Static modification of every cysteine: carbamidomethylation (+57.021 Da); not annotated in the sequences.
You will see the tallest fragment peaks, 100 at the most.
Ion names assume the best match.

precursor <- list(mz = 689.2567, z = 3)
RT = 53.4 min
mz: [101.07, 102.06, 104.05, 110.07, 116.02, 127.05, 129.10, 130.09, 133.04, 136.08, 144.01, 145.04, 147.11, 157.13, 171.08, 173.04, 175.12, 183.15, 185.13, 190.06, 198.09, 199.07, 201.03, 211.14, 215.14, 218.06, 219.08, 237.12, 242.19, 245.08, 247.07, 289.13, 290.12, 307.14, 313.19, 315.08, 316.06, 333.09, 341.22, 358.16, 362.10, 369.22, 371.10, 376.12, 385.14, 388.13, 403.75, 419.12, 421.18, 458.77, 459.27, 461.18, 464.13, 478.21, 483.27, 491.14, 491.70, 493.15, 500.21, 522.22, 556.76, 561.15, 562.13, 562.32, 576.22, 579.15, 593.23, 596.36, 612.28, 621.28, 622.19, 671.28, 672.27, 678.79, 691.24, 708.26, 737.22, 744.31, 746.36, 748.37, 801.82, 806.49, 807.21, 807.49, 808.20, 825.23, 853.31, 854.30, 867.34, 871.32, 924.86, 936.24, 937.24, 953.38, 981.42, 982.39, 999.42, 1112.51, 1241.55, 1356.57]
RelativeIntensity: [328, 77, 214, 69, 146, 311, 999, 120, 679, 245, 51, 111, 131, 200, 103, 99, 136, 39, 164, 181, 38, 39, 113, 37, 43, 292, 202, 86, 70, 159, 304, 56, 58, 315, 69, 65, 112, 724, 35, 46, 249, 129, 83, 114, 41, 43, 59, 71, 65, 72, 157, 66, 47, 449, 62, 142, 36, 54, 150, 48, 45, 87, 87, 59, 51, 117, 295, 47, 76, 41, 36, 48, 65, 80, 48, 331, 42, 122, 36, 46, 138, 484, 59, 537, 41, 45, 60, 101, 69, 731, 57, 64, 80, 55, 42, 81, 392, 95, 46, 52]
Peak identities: y1 +K (147.11); y2 +C (307.14); y3 +N (421.18); y4 +G (478.21); y5 +D (593.23); y6 +D (708.26); y7 +Y (871.32); y8 +K (999.42); y8++ (500.21); y9 +I (1112.51); y9++ (556.76); y10 +E (1241.55); y10++ (621.28); y11 +D (1356.57); y11++ (678.79); y12++ +M (744.31); y13++ +D (801.82); y14++ +M (867.34); y15++ +D (924.86); y16++ +G (953.38); b2 +CG (218.06); b3 +D (333.09); b4 +M (464.13); b5 +D (579.15); b7 +MD (825.23); y1-H2O (129.10); y1-NH3 (130.09); y2-H2O (289.13); y2-NH3 (290.12); y4-NH3 (461.18); y5-NH3 (576.22); y6-NH3 (691.24); y7-H2O (853.31); y7-NH3 (854.30); y8-H2O (981.42); y8-NH3 (982.39); y8-NH3++ (491.70); y10-H2O++ (612.28); b3-H2O (315.08); b5-H2O (561.15); b7-H2O (807.21); b8-H2O (936.24); a1 (133.04); a2 (190.06); internal DM-CO (219.08); internal IK (242.19); internal DE (245.08); internal DM (247.07); internal DEI (358.16); internal DMD (362.10); internal MDE (376.12); internal GDMD (419.12); internal DMDE (491.14); internal DMDM (493.15); internal KYDD (522.22); E immonium (102.06); M immonium (104.05); Y immonium (136.08)
Candidate sequences:
1) CGDMDMDEIKYDDGNCK 99%
PTMs: only the fixed ones; Precursor neutral mass: 2064.748 Da; Cleavage: one end was not made by the enzyme; Order not fixed by the main ion series: none

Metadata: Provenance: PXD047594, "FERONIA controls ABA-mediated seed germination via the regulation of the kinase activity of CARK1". Organism: Arabidopsis thaliana. Recorded for this sample: material: immunoprecipitated protein; extract: immunoprecipitation, tryptic digest. The peptides come from proteins digested with trypsin. Mass spectrometer: Q Exactive HF. Fragmentation method: HCD.